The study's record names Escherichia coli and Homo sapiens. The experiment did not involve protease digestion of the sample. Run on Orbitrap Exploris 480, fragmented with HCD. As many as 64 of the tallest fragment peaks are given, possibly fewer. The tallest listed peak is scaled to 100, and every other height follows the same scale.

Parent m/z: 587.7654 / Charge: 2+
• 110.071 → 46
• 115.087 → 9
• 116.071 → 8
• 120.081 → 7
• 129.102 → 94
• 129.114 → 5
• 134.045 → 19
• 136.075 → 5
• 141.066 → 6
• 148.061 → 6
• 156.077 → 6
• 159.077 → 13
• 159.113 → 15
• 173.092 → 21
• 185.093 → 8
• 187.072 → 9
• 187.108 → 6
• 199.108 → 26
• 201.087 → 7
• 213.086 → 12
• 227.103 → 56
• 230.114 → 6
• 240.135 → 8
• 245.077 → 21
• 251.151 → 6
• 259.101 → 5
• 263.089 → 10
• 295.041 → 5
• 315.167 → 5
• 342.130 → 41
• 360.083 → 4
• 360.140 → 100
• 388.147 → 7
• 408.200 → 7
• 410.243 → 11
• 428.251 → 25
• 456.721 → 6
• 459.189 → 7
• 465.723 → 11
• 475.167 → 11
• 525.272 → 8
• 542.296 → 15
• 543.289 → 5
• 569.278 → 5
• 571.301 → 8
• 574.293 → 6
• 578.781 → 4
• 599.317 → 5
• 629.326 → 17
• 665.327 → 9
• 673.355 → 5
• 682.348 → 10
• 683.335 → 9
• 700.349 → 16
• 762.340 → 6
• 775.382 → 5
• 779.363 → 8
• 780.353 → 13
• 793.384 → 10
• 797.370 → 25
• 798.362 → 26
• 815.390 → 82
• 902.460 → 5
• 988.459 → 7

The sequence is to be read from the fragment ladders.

Charge 2+ and m/z 587.7654 put the neutral mass of the precursor at 1173.516 Da.

y series | from C-terminus | start H2O + H+ (19.018):
y1 134.045: +115.027 = D
y2 263.089: +129.044 = E
y3 360.140: +97.051 = P
y4 475.167: +115.027 = D
y(n) 988.459: +513.292 = a stretch that the mass alone does not identify
Gap from the last y ion to MH+: 186.06 = maybe W, or A + D, or E + G; order not shown

From a start of one proton (1.007), the b ions read from the N-terminal end:
b(n) 187.072: +186.065 = maybe W, or A + D, or E + G; order not shown
b(n) 315.167: +128.095 = K
b(n) 428.251: +113.084 = L/I
b(n) 542.296: +114.045 = N
b(n) 599.317: +57.021 = G
b(n) 815.390: +216.073 = maybe D + T, or E + S; order not shown
From the last b ion to the whole peptide (MH+ - H2O): 341.12 = a stretch that the mass alone does not identify

The complement of y 475.167 lies 101.05 from b 599.317: T

Together the steps give (186.065 Da)KLNGTDPED, with each open stretch written as its mass. Each L may be isoleucine.

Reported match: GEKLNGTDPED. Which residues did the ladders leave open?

186.065: GE, 186.064 by calculation
The whole peptide comes to 1173.515 Da, against 1173.516 measured.

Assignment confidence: near certain, 99%
Identified fragments:
134.045  y1
263.089  y2
360.140  y3
475.167  y4
988.459  y9
187.072  b2
315.167  b3
428.251  b4
542.296  b5
599.317  b6
815.390  b8
408.200  b8^2+
456.721  b9^2+
245.077  y2-H2O
342.130  y3-H2O
410.243  b4-H2O
525.272  b5-NH3
682.348  b7-H2O
683.335  b7-NH3
798.362  b8-NH3
159.077  a2
185.093  int(DP-CO)
199.108  int(PE-CO)
213.086  int(DP)
227.103  int(PE)
388.147  int(NGTD)